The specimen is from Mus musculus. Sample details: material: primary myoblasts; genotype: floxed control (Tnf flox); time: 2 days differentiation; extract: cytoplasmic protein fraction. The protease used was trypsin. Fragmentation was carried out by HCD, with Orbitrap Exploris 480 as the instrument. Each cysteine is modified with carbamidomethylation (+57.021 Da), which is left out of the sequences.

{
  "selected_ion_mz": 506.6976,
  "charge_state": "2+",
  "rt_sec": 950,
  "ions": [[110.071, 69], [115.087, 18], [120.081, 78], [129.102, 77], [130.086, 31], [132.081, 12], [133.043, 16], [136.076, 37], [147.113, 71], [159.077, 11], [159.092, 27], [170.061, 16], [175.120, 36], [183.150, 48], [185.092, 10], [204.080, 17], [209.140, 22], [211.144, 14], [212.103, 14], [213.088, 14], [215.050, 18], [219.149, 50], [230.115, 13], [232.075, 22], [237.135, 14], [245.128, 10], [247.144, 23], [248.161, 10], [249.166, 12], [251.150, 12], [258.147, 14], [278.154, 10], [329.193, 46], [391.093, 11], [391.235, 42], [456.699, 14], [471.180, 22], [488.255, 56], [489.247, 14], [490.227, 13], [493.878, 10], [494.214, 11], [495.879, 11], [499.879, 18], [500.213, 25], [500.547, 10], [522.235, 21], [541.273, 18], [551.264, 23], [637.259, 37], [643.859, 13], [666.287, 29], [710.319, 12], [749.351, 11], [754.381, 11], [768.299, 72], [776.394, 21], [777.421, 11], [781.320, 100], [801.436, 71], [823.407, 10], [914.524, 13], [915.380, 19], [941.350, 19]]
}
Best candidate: ACDDCPFK (confidence 0.99)
Mods: only the fixed ones | Chemical formula: C41H61N11O15S2 | Monoisotopic mass: 1011.3790 Da | Matched intensity: 34% | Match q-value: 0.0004 | Source protein: Integrin beta-4 (Itgb4, A2A863) | Species: Mus musculus | Neutral mass: 1011.381 Da | Order not shown by the fragments: P6-F7
Annotation: 781.320 y6 | 120.081 imm F | 129.102 y1-H2O | 147.113 y1 | 391.235 y3 | 130.086 y1-NH3 | 666.287 y5 | 551.264 y4 | 232.075 b2 | 471.180 y7(2+) | 941.350 y7 | 204.080 a2 | 133.043 imm C(cam) | 391.093 internal CDD